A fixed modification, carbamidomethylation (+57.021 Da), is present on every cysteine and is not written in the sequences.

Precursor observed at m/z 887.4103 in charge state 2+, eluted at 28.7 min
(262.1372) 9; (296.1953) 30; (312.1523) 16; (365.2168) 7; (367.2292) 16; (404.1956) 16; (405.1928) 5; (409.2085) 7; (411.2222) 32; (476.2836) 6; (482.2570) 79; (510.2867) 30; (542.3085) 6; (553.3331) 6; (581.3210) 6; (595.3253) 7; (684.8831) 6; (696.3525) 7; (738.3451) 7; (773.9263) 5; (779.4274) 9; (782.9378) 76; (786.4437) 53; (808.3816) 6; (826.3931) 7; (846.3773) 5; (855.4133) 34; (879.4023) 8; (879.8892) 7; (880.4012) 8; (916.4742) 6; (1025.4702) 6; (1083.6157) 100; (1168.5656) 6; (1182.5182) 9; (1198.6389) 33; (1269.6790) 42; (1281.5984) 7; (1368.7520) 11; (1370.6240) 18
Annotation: 262.1372 y2+ +DK; 409.2085 y3+ +F; 1370.6240 y12+; 404.1956 b4+; 1025.4702 b11-CH4SO+; 855.4133 p-CH4SO++
Best candidate: KM(+15.99)GAPEAGMAEYLFDK, probability 60%

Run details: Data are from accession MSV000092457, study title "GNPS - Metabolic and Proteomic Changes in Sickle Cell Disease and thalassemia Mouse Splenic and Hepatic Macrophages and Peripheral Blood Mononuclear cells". Sampled organism(s): Mus musculus. Recorded for this sample: material: spleen macrophages; health: beta-thalassemia; genotype: Hbbth3/+ (heterozygous beta1/beta2 globin deletion). Digestion enzyme: trypsin. Spectra from timsTOF Pro 2.